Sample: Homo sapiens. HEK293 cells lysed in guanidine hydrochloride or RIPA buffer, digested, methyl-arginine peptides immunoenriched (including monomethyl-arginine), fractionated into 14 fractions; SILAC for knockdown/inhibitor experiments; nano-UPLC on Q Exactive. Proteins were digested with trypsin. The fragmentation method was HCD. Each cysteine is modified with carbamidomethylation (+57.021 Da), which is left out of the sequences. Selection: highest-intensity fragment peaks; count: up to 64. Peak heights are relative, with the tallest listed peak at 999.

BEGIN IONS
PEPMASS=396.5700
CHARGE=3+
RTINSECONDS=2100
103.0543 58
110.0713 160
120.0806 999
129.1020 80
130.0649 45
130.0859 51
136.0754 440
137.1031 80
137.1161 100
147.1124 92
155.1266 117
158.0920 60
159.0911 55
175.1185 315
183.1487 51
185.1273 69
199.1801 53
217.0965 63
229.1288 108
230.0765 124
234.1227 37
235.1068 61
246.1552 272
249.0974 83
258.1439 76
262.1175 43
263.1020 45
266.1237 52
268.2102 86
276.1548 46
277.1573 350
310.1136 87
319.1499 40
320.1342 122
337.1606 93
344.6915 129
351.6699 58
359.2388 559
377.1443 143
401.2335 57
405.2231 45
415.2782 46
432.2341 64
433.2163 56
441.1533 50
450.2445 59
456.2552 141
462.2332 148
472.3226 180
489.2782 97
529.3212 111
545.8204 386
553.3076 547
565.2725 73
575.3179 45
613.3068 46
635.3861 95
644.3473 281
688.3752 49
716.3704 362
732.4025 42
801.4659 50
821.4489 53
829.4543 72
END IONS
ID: PLRADYLIAR - fairly confident, 90%
PTMs: none | Molecular formula: C54H90N16O14 | Monoisotopic mass: 1186.6822 Da | Neutral mass: 1186.688 Da | Order not fixed by the main ion series: A4-D5
Assignments: {"136.0754": "imm Y", "158.0920": "y1-NH3", "175.1185": "y1", "183.1487": "a2", "185.1273": "int. IA", "229.1288": "y2-NH3", "246.1552": "y2", "277.1573": "b5(2+)", "359.2388": "y3", "456.2552": "int. LRAD", "472.3226": "y4", "489.2782": "y8(2+)", "545.8204": "y9(2+)", "553.3076": "b5", "635.3861": "y5", "688.3752": "a6", "716.3704": "b6", "732.4025": "y6-H2O", "821.4489": "y7", "829.4543": "b7"}